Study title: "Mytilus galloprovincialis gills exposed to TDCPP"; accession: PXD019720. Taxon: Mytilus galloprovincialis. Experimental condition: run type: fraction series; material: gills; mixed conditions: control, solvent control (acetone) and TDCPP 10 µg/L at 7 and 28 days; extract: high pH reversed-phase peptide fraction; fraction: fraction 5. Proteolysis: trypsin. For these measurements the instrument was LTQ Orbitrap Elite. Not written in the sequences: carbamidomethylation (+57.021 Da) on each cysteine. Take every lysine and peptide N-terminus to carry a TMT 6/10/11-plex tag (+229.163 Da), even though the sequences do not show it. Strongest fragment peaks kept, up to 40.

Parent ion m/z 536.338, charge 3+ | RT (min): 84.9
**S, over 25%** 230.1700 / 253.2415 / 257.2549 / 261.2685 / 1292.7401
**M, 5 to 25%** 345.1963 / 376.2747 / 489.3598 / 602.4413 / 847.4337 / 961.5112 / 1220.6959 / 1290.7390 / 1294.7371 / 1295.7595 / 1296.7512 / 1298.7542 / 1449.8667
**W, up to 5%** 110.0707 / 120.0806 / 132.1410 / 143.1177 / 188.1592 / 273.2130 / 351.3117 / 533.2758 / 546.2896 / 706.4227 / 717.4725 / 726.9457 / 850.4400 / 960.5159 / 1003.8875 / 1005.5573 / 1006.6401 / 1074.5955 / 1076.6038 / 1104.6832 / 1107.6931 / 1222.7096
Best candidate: DTSKDILK
Match probability: 0.90
Alternative assignments: n/a
Molecular formula: C63[13C]12H130N13[15N]3O21
Theoretical neutral mass: 1605.9910 Da
Backbone bonds with an ion: 6 of 7
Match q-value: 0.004
Order not fixed by the main ion series: T2-S3
Explained peaks: {"376.2747": "y(1)", "489.3598": "y(2)", "602.4413": "y(3)", "717.4725": "y(4)", "345.1963": "b(1)", "533.2758": "b(3)", "1005.5573": "b(5)", "230.1700": "whole tag"}